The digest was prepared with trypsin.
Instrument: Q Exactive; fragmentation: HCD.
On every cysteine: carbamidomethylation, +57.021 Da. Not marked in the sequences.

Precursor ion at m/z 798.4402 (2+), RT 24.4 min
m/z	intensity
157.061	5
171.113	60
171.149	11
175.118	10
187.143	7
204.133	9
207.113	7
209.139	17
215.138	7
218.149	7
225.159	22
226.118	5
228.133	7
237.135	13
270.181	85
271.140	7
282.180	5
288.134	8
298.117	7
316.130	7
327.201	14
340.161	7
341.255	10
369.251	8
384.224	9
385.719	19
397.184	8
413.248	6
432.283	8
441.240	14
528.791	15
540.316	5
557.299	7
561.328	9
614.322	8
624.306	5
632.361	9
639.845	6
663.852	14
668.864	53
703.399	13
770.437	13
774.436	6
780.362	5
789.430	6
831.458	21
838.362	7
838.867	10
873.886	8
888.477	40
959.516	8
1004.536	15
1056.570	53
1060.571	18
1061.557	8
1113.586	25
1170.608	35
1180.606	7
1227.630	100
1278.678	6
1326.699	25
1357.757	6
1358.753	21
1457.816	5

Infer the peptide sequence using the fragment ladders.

The uncharged mass of the precursor at m/z 798.4402 (2+) is 1594.866 Da.

For the y series, read from the C-terminus and start from water plus a proton (19.018):
y2 218.149: +199.131 = a gap (could be A + K, in either order)
y4 432.283: +214.134 = a gap (could be L/I + T, in either order)
y5 561.328: +129.045 = E
y6 632.361: +71.033 = A
y7 703.399: +71.038 = A
y8 774.436: +71.037 = A
y9 831.458: +57.022 = G
y10 888.477: +57.019 = G
y11 959.516: +71.039 = A
y12 1056.570: +97.054 = P
y13 1113.586: +57.016 = G
y14 1170.608: +57.022 = G
y15 1227.630: +57.022 = G
y16 1326.699: +99.069 = V
MH+ minus the last y ion: 269.17 = a gap (could be L/I + R, in either order)

b series, N-terminal end first, starting from the mass of a proton (1.007):
b2 171.113: +170.106 = a gap (could be A + V, or G + L/I, in either order)
b3 270.181: +99.068 = V
b4 369.251: +99.070 = V
b 540.316: +171.065 = a gap (could be G + N, in either order)

The steps fix [gap 170.106]VVGGGPAGGAAAE[gap 214.134][gap 199.131], where a mass stands for residues that they leave open.

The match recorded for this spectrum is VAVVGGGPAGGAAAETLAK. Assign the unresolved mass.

170.106: VA, 170.106 by calculation
214.134: TL, 214.132 by calculation
199.131: AK, 199.132 by calculation
Its calculated mass is 1594.868 Da, and the precursor gives 1594.866.

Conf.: near certain, 99%
Peak assignments:
m/z 1227.63: y15
m/z 270.18: b3
m/z 171.11: b2
m/z 1056.57: y12
m/z 888.48: y10
m/z 1170.61: y14
m/z 1113.59: y13
m/z 1326.70: y16
m/z 831.46: y9
m/z 528.79: y12++
m/z 327.20: int. AVVG
m/z 663.85: y16++
m/z 703.40: y7
m/z 341.26: a4
m/z 632.36: y6
m/z 561.33: y5
m/z 369.25: b4
m/z 432.28: y4
m/z 614.32: y15++
m/z 959.52: y11
m/z 557.30: y13++
m/z 271.14: int. VGGG
m/z 218.15: y2
m/z 187.14: int. TL-CO
m/z 215.14: int. TL
m/z 774.44: y8
m/z 789.43: parent-H2O++
m/z 226.12: int. GPA
m/z 540.32: b7